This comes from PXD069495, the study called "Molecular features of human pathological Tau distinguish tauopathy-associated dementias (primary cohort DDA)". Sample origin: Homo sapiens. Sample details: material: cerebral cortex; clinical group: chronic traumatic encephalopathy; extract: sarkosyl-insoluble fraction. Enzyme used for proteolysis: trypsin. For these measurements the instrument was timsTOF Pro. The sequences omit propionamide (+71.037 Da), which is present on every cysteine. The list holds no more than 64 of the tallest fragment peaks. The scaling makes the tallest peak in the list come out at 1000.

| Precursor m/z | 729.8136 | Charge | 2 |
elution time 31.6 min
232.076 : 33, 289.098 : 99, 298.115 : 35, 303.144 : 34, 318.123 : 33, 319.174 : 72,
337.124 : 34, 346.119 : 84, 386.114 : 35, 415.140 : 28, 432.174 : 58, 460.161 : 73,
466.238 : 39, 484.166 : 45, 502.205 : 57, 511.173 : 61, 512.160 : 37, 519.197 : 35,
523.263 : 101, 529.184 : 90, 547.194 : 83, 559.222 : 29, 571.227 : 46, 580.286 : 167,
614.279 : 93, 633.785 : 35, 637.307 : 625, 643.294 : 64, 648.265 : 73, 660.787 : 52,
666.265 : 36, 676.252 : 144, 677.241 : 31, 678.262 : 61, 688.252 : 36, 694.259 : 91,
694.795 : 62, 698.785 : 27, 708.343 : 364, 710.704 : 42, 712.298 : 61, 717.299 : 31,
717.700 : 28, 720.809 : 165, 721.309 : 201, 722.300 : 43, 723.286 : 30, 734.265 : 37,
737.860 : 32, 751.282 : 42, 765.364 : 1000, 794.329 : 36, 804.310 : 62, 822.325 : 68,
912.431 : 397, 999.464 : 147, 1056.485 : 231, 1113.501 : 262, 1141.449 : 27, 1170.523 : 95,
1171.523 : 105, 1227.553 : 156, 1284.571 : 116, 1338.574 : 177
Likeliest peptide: CGGGGGSFGAGGGFGSR
Conf.: 99%
Lower-ranked matches: none in contention
Formula: C59H87N21O21S
Intensity explained: 80%
From protein: Keratin, type II cytoskeletal 1 (KRT1, P04264)
Measured neutral mass: 1457.613 Da
Peak identities: {"b(2)": 232.076, "b(3)": 289.098, "a(4)": 318.123, "y(3)": 319.174, "b(4)": 346.119, "b(6)": 460.161, "y(4)": 466.238, "a(7)": 519.197, "y(5)": 523.263, "b(7)-H2O": 529.184, "b(7)": 547.194, "y(6)": 580.286, "y(15)^2": 614.279, "y(16)-H2O^2": 633.785, "y(7)": 637.307, "a(8)": 666.265, "b(8)-H2O": 676.252, "b(8)": 694.259, "y(8)": 708.343, "prec-H2O^2": 720.809, "prec-H2O^2 13C": 721.309, "a(9)": 723.286, "b(9)": 751.282, "y(9)": 765.364, "a(10)": 794.329, "b(10)-H2O": 804.310, "b(10)": 822.325, "y(10)": 912.431, "y(11)": 999.464, "y(12)": 1056.485, "y(13)": 1113.501, "y(14)": 1170.523, "y(14) 13C": 1171.523, "y(15)": 1227.553, "y(16)": 1284.571}